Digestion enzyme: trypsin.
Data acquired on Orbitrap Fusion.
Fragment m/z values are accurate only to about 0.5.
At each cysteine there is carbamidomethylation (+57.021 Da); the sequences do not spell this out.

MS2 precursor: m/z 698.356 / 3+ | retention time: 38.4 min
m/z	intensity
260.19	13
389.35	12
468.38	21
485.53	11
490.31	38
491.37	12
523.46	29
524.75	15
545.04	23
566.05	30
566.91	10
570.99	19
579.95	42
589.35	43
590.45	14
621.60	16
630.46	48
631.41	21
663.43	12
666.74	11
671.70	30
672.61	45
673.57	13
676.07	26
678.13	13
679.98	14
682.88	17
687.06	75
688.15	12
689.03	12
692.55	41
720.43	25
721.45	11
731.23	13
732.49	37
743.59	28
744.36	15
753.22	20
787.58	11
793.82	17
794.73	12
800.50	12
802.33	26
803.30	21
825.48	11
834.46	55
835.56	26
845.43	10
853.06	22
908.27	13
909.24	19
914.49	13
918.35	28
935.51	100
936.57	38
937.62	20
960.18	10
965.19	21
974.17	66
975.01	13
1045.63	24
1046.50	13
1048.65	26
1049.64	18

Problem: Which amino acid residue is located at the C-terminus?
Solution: Lysine, K.

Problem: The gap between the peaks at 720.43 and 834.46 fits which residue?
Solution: The two peaks differ by 114.03; this matches asparagine (N), residue mass 114.04.

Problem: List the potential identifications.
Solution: SKDLGEIGNMLTNMVTELK
Probability correct: 0.99

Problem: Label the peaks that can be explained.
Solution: 260.19 y2, 389.35 y3, 490.31 y4, 589.35 y5, 720.43 y6, 834.46 y7, 935.51 y8, 468.38 y8^2, 1048.65 y9, 524.75 y9^2, 676.07 y12^2, 732.49 y13^2, 825.48 y15^2, 800.50 b8, 914.49 b9, 523.46 b10^2, 579.95 b11^2, 630.46 b12^2, 753.22 b14^2, 802.33 b15^2, 853.06 b16^2, 974.17 b18^2, 570.99 b11-18^2, 965.19 b18-18^2, 692.55 precursor-18^3, 491.37 y4 iso1, 721.45 y6 iso1, 835.56 y7 iso1, 936.57 y8 iso1, 1049.64 y9 iso1

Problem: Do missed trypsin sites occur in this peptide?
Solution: The chain stayed uncut after K2, which makes 1.

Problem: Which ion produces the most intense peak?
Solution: m/z 935.51 corresponds to y8, i.e. the last 8 residues (TNMVTELK), charge 1+.

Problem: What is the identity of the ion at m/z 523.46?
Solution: The peak at m/z 523.46 is b10^2: the first 10 residues (SKDLGEIGNM), charge 2+.

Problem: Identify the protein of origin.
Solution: Toxic anion resistance protein (B2M23_10605, A0AAC9QUK8), residues 93 to 111 (not unique: other genes encoding it, 1).